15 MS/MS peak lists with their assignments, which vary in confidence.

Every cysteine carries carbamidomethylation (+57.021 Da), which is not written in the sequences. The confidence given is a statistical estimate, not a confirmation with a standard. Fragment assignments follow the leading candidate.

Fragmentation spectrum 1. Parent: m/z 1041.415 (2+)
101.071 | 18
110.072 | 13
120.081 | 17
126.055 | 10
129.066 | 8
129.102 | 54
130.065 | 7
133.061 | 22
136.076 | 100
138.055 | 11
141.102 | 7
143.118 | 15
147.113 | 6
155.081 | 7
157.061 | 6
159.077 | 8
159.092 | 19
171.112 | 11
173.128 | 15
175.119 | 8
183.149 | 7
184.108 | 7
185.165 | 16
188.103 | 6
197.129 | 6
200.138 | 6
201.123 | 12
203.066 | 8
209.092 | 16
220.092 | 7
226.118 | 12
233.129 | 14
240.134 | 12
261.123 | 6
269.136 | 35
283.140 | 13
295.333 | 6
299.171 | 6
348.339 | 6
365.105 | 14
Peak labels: no ion series assigned
Rank 1: not identified
Neutral mass: 2080.815 Da

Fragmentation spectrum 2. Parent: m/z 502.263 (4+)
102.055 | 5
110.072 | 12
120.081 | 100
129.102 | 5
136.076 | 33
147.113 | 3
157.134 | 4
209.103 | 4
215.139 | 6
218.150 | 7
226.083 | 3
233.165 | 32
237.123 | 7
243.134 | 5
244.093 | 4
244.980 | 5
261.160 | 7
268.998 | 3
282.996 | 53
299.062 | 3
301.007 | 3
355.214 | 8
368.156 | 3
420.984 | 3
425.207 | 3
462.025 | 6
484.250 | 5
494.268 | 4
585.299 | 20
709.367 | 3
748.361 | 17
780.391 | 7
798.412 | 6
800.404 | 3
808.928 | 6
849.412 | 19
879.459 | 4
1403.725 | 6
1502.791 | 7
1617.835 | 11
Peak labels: no ion series assigned
Rank 1: no confident match
Neutral mass: 2005.023 Da

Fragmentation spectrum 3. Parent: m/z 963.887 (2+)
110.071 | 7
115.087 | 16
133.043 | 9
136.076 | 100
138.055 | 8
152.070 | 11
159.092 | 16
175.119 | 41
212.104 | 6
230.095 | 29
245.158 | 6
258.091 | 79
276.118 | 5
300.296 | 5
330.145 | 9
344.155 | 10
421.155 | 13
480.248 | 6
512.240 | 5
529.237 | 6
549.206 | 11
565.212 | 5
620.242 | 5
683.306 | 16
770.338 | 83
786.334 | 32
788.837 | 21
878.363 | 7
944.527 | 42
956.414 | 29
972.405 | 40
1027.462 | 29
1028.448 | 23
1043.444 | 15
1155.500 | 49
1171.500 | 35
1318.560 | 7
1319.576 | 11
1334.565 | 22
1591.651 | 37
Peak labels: no ion series assigned
Rank 1: no reliable match
Neutral mass: 1925.759 Da

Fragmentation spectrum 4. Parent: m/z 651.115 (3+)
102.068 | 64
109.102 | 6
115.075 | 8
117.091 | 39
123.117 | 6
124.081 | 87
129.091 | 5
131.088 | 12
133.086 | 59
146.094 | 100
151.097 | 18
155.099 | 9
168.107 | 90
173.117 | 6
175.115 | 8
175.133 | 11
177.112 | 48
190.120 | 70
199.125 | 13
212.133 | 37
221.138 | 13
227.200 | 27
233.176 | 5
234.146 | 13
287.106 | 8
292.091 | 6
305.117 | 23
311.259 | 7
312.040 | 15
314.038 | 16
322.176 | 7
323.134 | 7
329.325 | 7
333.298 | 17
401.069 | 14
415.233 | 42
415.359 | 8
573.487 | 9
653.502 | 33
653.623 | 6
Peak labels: no ion series assigned
Rank 1: unidentified
Neutral mass: 1950.323 Da

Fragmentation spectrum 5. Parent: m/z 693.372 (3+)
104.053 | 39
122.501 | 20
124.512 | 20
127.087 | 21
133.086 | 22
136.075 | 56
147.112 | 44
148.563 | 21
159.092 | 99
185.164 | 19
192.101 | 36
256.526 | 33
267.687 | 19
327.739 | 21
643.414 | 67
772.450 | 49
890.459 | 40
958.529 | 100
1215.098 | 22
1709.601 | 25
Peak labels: y8 at 958.529, W immonium at 159.092, y6 at 643.414, Y immonium at 136.075, y7 at 772.450, y1 at 147.112, b9 at 890.459, M immonium at 104.053
Rank 1: YTSSGPLLAMVWEGLNVIK - strong, 90%
Calculated mass: 2077.0918 Da | Bonds covered: 5 of 18 | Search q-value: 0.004 | Neutral mass: 2077.094 Da

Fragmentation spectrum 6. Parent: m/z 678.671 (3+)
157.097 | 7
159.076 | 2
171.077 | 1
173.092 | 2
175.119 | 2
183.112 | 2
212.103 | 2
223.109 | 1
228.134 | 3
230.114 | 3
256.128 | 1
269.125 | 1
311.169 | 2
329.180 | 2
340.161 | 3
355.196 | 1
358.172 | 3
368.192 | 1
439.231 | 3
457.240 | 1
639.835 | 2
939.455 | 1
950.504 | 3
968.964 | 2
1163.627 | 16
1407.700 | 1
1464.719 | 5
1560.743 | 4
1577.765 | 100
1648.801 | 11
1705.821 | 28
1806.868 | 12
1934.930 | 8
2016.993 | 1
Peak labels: y17 at 1806.868, y15 at 1648.801, y19 at 1934.930, b2 at 157.097, b3 at 228.134, y18++ at 939.455, b5-H2O at 368.192
Rank 1: VGASAIFNLEGALGIDDDEK - weak, 60% / something else - weak, 40%
Neutral mass: 2032.991 Da

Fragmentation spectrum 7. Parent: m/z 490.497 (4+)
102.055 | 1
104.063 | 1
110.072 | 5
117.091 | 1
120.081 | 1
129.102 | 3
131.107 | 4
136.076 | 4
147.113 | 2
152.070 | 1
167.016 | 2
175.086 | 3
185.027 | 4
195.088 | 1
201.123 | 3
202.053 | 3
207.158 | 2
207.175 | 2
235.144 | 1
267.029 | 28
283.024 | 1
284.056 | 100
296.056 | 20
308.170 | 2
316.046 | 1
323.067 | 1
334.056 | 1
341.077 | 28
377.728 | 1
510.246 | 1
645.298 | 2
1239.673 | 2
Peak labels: no ion series assigned
Rank 1: no peptide assigned
Neutral mass: 1957.959 Da

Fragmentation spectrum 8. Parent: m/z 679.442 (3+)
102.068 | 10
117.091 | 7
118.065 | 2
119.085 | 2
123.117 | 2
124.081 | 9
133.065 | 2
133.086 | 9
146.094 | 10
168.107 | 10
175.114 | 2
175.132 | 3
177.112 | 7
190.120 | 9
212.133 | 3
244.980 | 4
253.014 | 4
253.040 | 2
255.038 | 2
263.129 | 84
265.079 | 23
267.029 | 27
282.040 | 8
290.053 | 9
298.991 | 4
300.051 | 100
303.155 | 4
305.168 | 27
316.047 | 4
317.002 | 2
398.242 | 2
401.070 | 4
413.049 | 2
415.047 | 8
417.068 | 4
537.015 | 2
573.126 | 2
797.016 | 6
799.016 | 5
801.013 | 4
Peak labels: no ion series assigned
Rank 1: unidentified
Neutral mass: 2035.304 Da

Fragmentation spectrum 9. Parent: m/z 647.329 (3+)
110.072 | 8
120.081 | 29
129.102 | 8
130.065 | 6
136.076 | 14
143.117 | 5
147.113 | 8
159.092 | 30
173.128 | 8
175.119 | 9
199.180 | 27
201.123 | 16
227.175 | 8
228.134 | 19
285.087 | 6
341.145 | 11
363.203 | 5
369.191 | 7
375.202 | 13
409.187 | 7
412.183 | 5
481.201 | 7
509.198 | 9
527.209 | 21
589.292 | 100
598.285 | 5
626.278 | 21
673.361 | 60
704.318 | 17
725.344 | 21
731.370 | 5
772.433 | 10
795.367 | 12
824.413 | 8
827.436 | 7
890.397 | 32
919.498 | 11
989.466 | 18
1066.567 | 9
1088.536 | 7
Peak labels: y5 at 589.292, y7 at 890.397, W immonium at 159.092, a2 at 199.180, internal PGADAD at 527.209, y8 at 989.466, y6 at 704.318, internal PGAD at 341.145, y1 at 175.119, b2 at 227.175, y9 at 1088.536, internal PGADA at 412.183
Rank 1: IIPGADADVVVWDPESTR - strong, 90%
Calculated mass: 1938.9687 Da | Bonds covered: 7 of 17 | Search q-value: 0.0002 | Neutral mass: 1938.965 Da

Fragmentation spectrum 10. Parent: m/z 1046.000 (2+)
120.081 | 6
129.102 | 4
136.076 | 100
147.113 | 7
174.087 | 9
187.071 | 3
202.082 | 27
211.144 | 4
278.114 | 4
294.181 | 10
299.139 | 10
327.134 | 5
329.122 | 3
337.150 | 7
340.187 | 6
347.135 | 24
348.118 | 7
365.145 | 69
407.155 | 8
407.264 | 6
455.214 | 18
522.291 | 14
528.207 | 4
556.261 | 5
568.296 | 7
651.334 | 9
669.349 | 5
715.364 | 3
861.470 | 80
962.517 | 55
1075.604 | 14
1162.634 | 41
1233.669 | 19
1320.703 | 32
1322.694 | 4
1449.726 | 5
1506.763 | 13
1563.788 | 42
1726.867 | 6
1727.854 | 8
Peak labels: Y immonium at 136.076, y7 at 861.470, b3 at 365.145, y8 at 962.517, y15 at 1563.788, y10 at 1162.634, y12 at 1320.703, b2 at 202.082, b3-H2O at 347.135, y11 at 1233.669, internal PLED at 455.214, y9 at 1075.604, y4 at 522.291, y14 at 1506.763, y2 at 294.181, internal YY-CO at 299.139, y5 at 651.334, a2 at 174.087, internal YGGE at 407.155, y1 at 147.113, a3 at 337.150, internal PLEDL at 568.296, b3-NH3 at 348.118, y3 at 407.264, F immonium at 120.081, internal PLE at 340.187, internal YY at 327.134, b4 at 528.207, internal YGG at 278.114, internal PL at 211.144, y1-H2O at 129.102, internal GE at 187.071, internal PLEDLF at 715.364
Rank 1: NSYYGGESASITPLEDLFK - very strong, 99%
Calculated mass: 2089.9844 Da | Bonds covered: 15 of 18 | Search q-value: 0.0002 | Neutral mass: 2089.985 Da

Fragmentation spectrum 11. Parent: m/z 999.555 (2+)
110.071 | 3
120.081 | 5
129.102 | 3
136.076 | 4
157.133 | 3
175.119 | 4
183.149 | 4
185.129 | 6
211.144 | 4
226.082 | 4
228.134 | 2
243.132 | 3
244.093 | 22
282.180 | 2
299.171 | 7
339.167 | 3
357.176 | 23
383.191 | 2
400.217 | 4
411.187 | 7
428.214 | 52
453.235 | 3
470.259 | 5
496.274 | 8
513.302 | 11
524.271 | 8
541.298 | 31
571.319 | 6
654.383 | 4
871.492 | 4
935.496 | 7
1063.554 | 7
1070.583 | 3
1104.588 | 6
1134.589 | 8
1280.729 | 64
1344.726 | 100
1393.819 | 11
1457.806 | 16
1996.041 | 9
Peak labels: y13 at 1344.726, y13-CH4SO at 1280.729, b4 at 428.214, b5 at 541.298, internal INE at 357.176, internal NE at 244.093, y14 at 1457.806, a5 at 513.302, y14-CH4SO at 1393.819, y11 at 1134.589, b5-NH3 at 524.271, b3 at 299.171, b4-NH3 at 411.187, y9 at 935.496, y10 at 1063.554, b2 at 185.129, internal INEI at 470.259, internal NE-H2O at 226.082, a4 at 400.217, internal IP-CO at 183.149, y1 at 175.119, internal IP at 211.144, b6 at 654.383, a2 at 157.133, internal EI at 243.132, internal INE-H2O at 339.167, internal PLA at 282.180, internal IN at 228.134
Rank 1: AINEIIPLAQGTM[+15.9949]TGLAIR - very strong, 99%
Calculated mass: 1997.0979 Da | Bonds covered: 9 of 18 | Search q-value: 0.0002 | Neutral mass: 1997.095 Da

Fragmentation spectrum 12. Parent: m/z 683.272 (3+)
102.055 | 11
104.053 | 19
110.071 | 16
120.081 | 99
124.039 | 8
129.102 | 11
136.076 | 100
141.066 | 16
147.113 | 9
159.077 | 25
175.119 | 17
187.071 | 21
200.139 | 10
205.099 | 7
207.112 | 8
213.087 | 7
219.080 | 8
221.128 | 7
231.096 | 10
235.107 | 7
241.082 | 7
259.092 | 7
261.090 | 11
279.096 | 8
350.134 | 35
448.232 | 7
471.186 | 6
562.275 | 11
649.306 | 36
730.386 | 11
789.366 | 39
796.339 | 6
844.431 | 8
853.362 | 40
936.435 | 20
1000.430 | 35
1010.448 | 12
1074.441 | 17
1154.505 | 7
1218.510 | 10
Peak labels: Y immonium at 136.076, F immonium at 120.081, y7 at 853.362, y7-CH4SO at 789.366, y5 at 649.306, b3 at 350.134, y8 at 1000.430, a2 at 159.077, b2 at 187.071, y8-CH4SO at 936.435, M immonium at 104.053, y1 at 175.119, E immonium at 102.055, y4 at 562.275, y10 at 1218.510, internal DY at 279.096, internal MS at 219.080, internal YA-CO at 207.112, y3 at 448.232, y10-CH4SO at 1154.505, internal YA at 235.107, y6 at 796.339
Rank 1: GEYADYMSMFGM[+15.9949]SNCIR - very strong, 99%
Calculated mass: 2046.7944 Da | Bonds covered: 10 of 16 | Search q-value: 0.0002 | Neutral mass: 2046.794 Da

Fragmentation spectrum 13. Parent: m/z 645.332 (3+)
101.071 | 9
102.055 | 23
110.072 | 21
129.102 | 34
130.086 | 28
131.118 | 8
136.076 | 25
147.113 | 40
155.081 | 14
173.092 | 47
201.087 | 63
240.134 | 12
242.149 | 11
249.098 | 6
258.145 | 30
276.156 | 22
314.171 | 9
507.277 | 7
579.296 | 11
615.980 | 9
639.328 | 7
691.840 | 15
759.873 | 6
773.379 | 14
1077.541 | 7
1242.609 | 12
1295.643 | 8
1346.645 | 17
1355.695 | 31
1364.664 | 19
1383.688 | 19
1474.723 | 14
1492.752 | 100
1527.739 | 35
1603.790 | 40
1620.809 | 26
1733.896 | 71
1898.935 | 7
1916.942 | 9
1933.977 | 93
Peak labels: y12 at 1492.752, p at 1933.977, y14 at 1733.896, b2 at 201.087, a2 at 173.092, y1 at 147.113, y13-NH3 at 1603.790, b13-H2O at 1527.739, y1-H2O at 129.102, y11 at 1355.695, y2-H2O at 258.145, y1-NH3 at 130.086, y13 at 1620.809, Y immonium at 136.076, E immonium at 102.055, y2 at 276.156, H immonium at 110.072, b12-H2O at 1364.664, b12++ at 691.840, b13++ at 773.379, y10 at 1242.609, internal LQ at 242.149, Q immonium at 101.071, b3 at 314.171, b11 at 1295.643, y5 at 639.328, y8++ at 507.277, b9 at 1077.541
Rank 1: AELQHLNDRFASYIEK - very strong, 99%
Calculated mass: 1932.9694 Da | Bonds covered: 12 of 15 | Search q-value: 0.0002 | Neutral mass: 1932.974 Da

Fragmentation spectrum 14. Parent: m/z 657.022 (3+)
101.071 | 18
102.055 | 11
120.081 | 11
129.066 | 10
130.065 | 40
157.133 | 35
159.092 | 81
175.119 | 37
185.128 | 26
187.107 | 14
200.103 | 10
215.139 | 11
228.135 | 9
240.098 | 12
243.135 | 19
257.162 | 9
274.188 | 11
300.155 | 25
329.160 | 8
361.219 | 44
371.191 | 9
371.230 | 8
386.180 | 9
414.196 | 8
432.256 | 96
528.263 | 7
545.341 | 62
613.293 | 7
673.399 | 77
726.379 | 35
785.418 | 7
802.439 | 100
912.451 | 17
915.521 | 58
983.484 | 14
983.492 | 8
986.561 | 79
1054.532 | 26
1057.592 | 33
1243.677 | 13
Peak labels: y7 at 802.439, y4 at 432.256, W immonium at 159.092, y9 at 986.561, y6 at 673.399, y5 at 545.341, y8 at 915.521, y3 at 361.219, y1 at 175.119, b7 at 726.379, a2 at 157.133, y10 at 1057.592, b10 at 1054.532, b2 at 185.128, b3 at 300.155, internal LE at 243.135, Q immonium at 101.071, b8 at 912.451, internal SV at 187.107, y11 at 1243.677, E immonium at 102.055, internal LE-CO at 215.139, y2 at 274.188, internal QA at 200.103, internal VQ at 228.135, internal LEQ at 371.191, y2-NH3 at 257.162, internal AQW at 386.180, internal WAA at 329.160, internal ADVQ at 414.196, b9 at 983.492, internal LASV at 371.230, y7-NH3 at 785.418
Rank 1: IADVQAQWAALEQLASVR - very strong, 99%
Calculated mass: 1968.0429 Da | Bonds covered: 13 of 17 | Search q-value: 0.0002 | Neutral mass: 1968.044 Da

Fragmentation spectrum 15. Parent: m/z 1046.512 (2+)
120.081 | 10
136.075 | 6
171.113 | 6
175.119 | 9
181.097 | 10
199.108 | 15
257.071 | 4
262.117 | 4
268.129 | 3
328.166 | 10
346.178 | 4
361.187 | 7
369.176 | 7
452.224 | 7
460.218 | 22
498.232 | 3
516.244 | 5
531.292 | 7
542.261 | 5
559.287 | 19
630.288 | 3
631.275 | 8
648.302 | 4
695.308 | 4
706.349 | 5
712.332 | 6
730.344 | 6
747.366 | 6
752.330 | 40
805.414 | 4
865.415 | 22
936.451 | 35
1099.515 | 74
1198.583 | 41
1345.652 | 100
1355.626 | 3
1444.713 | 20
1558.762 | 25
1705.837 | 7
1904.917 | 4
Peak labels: y11 at 1345.652, y9 at 1099.515, y10 at 1198.583, y6 at 752.330, y8 at 936.451, y13 at 1558.762, y7 at 865.415, internal PTFN at 460.218, y12 at 1444.713, internal PTFNV at 559.287, internal PT at 199.108, internal PT-H2O at 181.097, F immonium at 120.081, internal PTF-H2O at 328.166, y1 at 175.119, b6-NH3 at 631.275, b4-H2O at 369.176, y3 at 452.224, y14 at 1705.837, internal FNV at 361.187, b7 at 747.366, internal LG at 171.113, Y immonium at 136.075, b7-NH3 at 730.344, b5-H2O at 516.244, internal FN at 262.117, b6 at 648.302, internal PTF at 346.178, y5 at 695.308, b3-H2O at 268.129, b6-H2O at 630.288
Rank 1: TSPTFNVFVYALGNENYR - strong, 95%
Calculated mass: 2091.0062 Da | Bonds covered: 12 of 17 | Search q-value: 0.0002 | Neutral mass: 2091.009 Da

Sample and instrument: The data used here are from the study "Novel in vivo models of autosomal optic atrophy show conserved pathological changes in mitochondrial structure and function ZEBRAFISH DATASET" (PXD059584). The material is from Danio rerio. Peptides were produced with trypsin as the protease. For these measurements the instrument was Q Exactive. Fragment peaks have been charge-reduced to 1+ wherever their charge could be determined.